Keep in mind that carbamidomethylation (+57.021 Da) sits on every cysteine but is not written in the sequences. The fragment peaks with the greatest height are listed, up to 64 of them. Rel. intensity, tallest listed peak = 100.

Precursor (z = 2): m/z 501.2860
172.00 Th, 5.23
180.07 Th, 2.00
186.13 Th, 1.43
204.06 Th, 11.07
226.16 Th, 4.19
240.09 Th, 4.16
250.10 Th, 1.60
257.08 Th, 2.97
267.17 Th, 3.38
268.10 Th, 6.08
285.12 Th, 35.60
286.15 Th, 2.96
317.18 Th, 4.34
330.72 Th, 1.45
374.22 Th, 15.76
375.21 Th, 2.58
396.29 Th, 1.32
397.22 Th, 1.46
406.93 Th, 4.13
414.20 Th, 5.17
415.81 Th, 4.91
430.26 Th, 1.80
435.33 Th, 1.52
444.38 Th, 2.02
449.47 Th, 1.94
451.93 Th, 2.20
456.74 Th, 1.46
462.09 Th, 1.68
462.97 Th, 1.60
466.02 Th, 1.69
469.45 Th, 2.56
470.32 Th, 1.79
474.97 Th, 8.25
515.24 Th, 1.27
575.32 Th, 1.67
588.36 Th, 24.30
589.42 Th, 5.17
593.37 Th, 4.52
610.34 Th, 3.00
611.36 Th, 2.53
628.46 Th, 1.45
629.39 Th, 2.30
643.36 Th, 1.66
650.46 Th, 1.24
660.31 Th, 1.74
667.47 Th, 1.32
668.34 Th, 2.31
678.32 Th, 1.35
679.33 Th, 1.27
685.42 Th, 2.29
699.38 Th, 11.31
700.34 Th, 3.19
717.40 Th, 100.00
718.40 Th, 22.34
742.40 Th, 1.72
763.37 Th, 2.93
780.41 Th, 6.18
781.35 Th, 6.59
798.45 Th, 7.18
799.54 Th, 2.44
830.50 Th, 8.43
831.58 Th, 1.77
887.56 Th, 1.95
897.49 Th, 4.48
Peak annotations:
m/z 204.06: y2 +GK
m/z 317.18: y3 +I
m/z 374.22: y4 +G
m/z 588.36: y6 +TI
m/z 717.40: y7 +E
m/z 830.50: y8 +I
m/z 415.81: y8 2+
m/z 444.38: y9 2+ +G
m/z 172.00: b2 +NG
m/z 285.12: b3 +I
m/z 414.20: b4 +E
m/z 685.42: b7 +TIG
m/z 798.45: b8 +I
m/z 699.38: y7-H2O
m/z 267.17: b3-H2O
m/z 268.10: b3-NH3
m/z 610.34: b6-H2O
m/z 668.34: b7-NH3
m/z 780.41: b8-H2O
m/z 781.35: b8-NH3
m/z 257.08: a3
m/z 375.21: y4 isotope
m/z 589.42: y6 isotope
m/z 718.40: y7 isotope
m/z 799.54: b8 isotope
m/z 831.58: y8 isotope
Ranked matches: {"NGIETIGIGK": 0.99}
Calculated monoisotopic mass: 1000.5553 Da | Explained intensity: 78% | Bonds covered: 7 of 9 | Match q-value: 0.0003 | Protein match: Phosphopentomutase (DeoB, Q601I1) | Protein positions: 279-288

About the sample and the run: The study covers Mesomycoplasma hyopneumoniae 232 and Mycoplasma feriruminatoris. Recorded for this sample: strain: 232; material: cells; medium: Hayflick medium without glucose with 0.5% sodium pyruvate; time: 48 h growth. Digestion enzyme: trypsin. Spectra were acquired by CID fragmentation; the instrument was LTQ Orbitrap Velos. Low-resolution MS/MS; allow 0.5 m/z on fragment masses.